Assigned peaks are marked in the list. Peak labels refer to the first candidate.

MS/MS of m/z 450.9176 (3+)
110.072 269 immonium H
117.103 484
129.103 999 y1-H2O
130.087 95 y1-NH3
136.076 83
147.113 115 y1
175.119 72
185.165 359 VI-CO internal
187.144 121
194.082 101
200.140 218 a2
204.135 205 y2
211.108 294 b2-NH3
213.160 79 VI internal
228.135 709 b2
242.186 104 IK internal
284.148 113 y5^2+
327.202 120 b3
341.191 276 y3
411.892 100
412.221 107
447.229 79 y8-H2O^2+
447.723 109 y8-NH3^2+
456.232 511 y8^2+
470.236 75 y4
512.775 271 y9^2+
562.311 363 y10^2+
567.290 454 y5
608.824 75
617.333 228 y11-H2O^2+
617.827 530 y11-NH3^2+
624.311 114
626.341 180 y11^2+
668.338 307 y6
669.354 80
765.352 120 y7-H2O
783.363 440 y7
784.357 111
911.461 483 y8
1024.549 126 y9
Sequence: VQVIKDTPEHGK
Probability correct: 99%
Mods: none | Formula: C59H99N17O19 | Calculated monoisotopic mass: 1349.7303 Da | Bonds covered: 11 of 11 | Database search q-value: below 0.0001 | Measured neutral mass: 1349.731 Da

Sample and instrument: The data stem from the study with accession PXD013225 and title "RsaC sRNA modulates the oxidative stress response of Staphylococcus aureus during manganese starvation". The sample derives from Staphylococcus aureus. Recorded for this sample: material: cytoplasmic proteins; method: label-free nanoLC-MS/MS. The protease used was trypsin.